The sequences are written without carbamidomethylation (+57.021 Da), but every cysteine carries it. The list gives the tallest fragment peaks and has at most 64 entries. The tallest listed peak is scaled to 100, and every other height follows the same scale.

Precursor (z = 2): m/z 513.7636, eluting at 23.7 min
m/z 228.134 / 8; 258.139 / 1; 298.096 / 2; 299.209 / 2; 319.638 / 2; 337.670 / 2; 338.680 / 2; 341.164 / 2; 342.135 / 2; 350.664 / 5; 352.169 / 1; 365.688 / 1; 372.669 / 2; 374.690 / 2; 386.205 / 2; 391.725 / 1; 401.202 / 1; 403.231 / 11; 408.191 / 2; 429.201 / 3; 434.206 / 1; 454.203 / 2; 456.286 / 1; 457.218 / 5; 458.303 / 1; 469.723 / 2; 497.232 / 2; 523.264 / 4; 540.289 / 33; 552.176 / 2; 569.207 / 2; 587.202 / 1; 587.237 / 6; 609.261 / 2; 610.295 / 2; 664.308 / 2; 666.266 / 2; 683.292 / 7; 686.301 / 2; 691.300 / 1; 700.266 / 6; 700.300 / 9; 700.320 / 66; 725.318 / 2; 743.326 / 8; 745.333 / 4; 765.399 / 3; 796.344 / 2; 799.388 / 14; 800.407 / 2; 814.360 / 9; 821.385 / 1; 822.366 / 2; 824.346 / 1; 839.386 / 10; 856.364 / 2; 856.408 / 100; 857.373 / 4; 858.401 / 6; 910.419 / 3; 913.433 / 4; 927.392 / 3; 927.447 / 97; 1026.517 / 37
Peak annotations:
403.231: y3
540.289: y4
700.320: y5
350.664: y5++
799.388: y6
856.408: y7
927.447: y8
228.134: b3
386.205: y3-NH3
523.264: y4-NH3
683.292: y5-NH3
839.386: y7-NH3
910.419: y8-NH3
1026.517: parent
298.096: int. CH
Leading candidate: VAGVCHRDL (confidence 0.99)
Monoisotopic mass: 1025.5076 Da
Cleavages seen: 6 of 8
Specificity: one end was not made by the enzyme
Order not shown by the fragments: R7-L9

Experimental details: The biological material was derived from Arabidopsis thaliana. Enzyme: chymotrypsin.